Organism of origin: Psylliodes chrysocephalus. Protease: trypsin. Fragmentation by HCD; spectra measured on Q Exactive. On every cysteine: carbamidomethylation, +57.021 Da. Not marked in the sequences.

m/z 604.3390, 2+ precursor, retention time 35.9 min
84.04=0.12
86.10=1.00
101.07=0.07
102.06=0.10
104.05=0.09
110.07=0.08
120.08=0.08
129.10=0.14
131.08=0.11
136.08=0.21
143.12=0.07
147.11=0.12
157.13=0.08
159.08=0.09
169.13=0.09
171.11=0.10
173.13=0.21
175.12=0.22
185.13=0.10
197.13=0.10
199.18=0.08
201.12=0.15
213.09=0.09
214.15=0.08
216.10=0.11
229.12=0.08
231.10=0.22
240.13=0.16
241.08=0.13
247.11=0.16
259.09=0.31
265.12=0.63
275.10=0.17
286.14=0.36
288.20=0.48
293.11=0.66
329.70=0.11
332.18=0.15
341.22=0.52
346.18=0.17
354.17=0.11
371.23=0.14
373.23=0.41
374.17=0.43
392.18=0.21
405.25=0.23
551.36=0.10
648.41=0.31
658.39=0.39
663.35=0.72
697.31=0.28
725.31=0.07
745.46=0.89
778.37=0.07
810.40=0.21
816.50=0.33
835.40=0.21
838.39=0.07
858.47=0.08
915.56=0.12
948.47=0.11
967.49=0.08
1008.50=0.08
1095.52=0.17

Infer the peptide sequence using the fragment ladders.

Taking the precursor at m/z 604.3390 with its charge of 2+, we get a neutral mass of 1206.663 Da.

y series, C-terminal residue first, counted from water plus a proton (19.018):
y1 147.11: +128.09 = K
y3 341.22: +194.11 = maybe P + P
y5 551.36: +210.14 = a mass that would fit L/I + P
y6 648.41: +97.05 = P
y7 745.46: +97.05 = P
y8 816.50: +71.04 = A
y9 915.56: +99.06 = V
Intact peptide (MH+) less the final y ion: 292.11 = a mass that would fit E + Y

b fragments, read from the N-terminus, starting with one proton (1.007):
b2 293.11: +292.10 = a mass that would fit E + Y
b3 392.18: +99.07 = V

Together the steps give <292.10>VAPP<210.14><194.11>K, with each open stretch written as its mass.

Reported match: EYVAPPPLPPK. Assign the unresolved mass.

292.10 Da is EY, whose residues add up to 292.106.
210.14 Da is PL, whose residues add up to 210.137.
194.11 Da is PP, whose residues add up to 194.106.
Its calculated mass is 1206.665 Da, and the precursor gives 1206.663.

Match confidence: 99%
Explained peaks: {"immonium L/I": 86.10, "y7": 745.46, "b2": 293.11, "a2": 265.12, "y3": 341.22, "b3-H2O": 374.17, "y7 2+": 373.23, "y8": 816.50, "y6": 648.41, "internal PPPL": 405.25, "immonium Y": 136.08, "b3": 392.18, "b2-H2O": 275.10, "y1-H2O": 129.10, "y9": 915.56, "y1": 147.11, "immonium E-H2O": 84.04, "a1": 102.06, "y5": 551.36, "internal VA": 171.11, "internal VA-CO": 143.12}